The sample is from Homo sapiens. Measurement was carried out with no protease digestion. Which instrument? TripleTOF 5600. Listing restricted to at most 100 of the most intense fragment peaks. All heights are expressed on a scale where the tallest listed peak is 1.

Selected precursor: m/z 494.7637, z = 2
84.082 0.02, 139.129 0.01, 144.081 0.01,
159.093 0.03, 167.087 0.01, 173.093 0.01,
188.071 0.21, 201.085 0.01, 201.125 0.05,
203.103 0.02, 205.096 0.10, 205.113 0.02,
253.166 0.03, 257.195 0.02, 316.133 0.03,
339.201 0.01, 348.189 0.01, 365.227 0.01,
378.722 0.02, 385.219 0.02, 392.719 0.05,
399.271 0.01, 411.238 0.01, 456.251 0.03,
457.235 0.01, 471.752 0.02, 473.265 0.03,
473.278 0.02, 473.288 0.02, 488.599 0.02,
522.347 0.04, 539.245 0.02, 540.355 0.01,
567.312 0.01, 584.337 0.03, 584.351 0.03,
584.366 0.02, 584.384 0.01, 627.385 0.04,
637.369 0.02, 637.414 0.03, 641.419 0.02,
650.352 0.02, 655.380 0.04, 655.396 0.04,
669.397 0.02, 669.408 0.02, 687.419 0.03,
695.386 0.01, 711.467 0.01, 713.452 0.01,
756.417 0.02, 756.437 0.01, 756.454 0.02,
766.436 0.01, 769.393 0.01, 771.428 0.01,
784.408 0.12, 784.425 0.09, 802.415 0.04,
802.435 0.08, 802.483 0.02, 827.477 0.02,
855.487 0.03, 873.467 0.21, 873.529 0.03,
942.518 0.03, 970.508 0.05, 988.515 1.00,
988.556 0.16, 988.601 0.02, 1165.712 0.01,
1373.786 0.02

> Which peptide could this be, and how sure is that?
DLRAKAEW
Confidence in the match: 98%

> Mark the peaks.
[(205.096, "y(1)"), (385.219, "b(3)"), (456.251, "b(4)"), (584.351, "b(5)"), (655.396, "b(6)"), (784.425, "b(7)"), (392.719, "b(7)^2"), (316.133, "y(2)-18"), (855.487, "y(7)-18"), (637.369, "b(6)-18"), (201.125, "a(2)"), (756.437, "a(7)"), (988.515, "precursor"), (84.082, "immonium K-17"), (159.093, "immonium W")]

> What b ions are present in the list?
b3, b4, b5, b6 and b7.